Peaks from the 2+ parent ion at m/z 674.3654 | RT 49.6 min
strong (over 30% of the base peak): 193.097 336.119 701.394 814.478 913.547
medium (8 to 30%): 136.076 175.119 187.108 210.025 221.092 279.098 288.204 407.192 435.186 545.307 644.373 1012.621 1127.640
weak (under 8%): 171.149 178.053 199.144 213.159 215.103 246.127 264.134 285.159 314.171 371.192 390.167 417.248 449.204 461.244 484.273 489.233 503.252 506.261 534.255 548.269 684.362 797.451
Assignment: GYDVVLGVQEIR
Conf.: 0.99
Elemental formula: C60H98N16O19
Precursor error: -2.3 ppm
Share of listed intensity explained: 90%
Bond coverage: 10 of 11
Neutral mass: 1346.716 Da
Order not shown by the fragments: G1-Y2
Fragment ions: 701.394 is y6+; 814.478 is y7+; 336.119 is b3+; 913.547 is y8+; 193.097 is a2+; 435.186 is b4+; 221.092 is b2+; 407.192 is a4+; 136.076 is Y immonium; 1127.640 is y10+; 187.108 is internal DV-CO; 288.204 is y2+; 545.307 is y4+; 175.119 is y1+; 1012.621 is y9+; 644.373 is y5+; 279.098 is internal YD; 215.103 is internal DV; 534.255 is b5+; 506.261 is a5+; 314.171 is internal DVV; 199.144 is internal VV; 417.248 is y3+; 213.159 is internal VL; 371.192 is internal QEI; 684.362 is y6-NH3+; 171.149 is internal VV-CO; 797.451 is y7-NH3+

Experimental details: Digestion protease: trypsin. Acquisition details: instrument Q Exactive, fragmentation HCD.